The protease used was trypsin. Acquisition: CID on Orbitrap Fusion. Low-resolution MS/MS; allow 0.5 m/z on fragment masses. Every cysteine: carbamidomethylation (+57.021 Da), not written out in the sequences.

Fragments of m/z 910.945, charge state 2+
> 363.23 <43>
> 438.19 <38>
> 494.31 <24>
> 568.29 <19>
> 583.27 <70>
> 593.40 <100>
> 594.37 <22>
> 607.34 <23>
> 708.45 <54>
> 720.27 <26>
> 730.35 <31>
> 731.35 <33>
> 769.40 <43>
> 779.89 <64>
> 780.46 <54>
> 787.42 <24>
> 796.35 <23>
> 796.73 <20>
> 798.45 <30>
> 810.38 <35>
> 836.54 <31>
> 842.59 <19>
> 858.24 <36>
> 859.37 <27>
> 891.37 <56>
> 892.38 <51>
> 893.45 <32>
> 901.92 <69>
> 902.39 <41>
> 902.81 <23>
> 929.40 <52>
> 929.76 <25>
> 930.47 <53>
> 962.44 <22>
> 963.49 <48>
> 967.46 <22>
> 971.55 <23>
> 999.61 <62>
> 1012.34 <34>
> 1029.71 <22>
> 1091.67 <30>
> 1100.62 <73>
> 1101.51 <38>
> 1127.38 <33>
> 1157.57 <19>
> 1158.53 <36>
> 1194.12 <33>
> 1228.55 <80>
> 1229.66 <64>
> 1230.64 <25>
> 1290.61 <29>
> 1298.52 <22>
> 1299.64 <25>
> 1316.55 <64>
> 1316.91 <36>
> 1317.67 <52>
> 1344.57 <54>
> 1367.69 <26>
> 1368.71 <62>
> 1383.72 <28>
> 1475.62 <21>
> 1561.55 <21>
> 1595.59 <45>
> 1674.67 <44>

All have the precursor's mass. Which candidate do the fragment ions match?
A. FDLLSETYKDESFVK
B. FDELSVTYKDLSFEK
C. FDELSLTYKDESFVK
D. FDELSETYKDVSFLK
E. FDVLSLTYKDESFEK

D: FDELSETYKDVSFLK.

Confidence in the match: 0.99
Peak labels: [(593.40, "y5"), (1228.55, "b10"), (1100.62, "y9"), (901.92, "parent-H2O++"), (779.89, "y13++"), (1229.66, "y10"), (1316.55, "y11"), (999.61, "y8"), (708.45, "y6"), (1674.67, "b14"), (1101.51, "y9 isotope"), (836.54, "y7"), (1299.64, "y11-NH3 or a11"), (1230.64, "y10 isotope"), (494.31, "y4"), (594.37, "y5 isotope"), (967.46, "b8-H2O")]